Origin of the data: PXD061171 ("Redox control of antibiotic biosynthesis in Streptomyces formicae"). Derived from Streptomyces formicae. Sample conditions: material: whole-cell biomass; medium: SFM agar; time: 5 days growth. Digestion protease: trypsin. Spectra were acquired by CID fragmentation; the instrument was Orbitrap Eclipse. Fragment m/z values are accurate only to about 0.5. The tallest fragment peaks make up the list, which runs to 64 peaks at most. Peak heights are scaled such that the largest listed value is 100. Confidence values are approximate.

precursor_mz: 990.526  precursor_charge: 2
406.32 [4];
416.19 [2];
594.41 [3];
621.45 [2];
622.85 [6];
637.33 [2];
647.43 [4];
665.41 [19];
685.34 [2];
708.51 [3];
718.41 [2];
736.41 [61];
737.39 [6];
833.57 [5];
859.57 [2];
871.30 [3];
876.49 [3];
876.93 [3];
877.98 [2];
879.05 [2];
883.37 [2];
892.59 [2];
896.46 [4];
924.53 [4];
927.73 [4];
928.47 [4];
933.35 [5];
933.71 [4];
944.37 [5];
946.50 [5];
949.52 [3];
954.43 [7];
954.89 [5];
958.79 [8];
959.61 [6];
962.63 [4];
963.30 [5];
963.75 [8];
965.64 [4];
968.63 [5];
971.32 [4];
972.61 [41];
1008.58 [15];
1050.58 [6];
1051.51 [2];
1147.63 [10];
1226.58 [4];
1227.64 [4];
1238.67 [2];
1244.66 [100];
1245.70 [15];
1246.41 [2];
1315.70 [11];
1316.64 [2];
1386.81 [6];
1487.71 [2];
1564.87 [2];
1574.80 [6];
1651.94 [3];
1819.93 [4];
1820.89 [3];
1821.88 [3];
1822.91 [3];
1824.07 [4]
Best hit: (tmtpro)-TSTAAPPGPPGGPTASPGR
Match probability: 99%
Formula: C79[13C]7H139N23[15N]2O28
Calculated monoisotopic mass: 1979.0397 Da
Share of listed intensity explained: 61%
Cleavages seen: 11 of 18
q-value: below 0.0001
Protein: Circadian input-output histidine kinase CikA (KY5_2675, A0A291Q895)
Protein positions: 23-41
Protein's organism: Streptomyces formicae
Peak labels: 406.32 [b(1)], 416.19 [y(4)], 594.41 [b(3)], 622.85 [y(14)^2], 637.33 [a(4)], 647.43 [b(4)-18], 665.41 [b(4)], 685.34 [y(7)], 708.51 [a(5)], 718.41 [b(5)-18], 736.41 [b(5)], 737.39 [b(5)+i], 833.57 [b(6)], 896.46 [y(10)], 1050.58 [y(12)], 1051.51 [y(12)+i], 1147.63 [y(13)], 1226.58 [y(14)-18], 1227.64 [y(14)-17], 1238.67 [b(11)], 1244.66 [y(14)], 1245.70 [y(14)+i], 1315.70 [y(15)], 1316.64 [y(15)+i], 1386.81 [y(16)], 1564.87 [b(15)], 1574.80 [y(18)], 1651.94 [b(16)]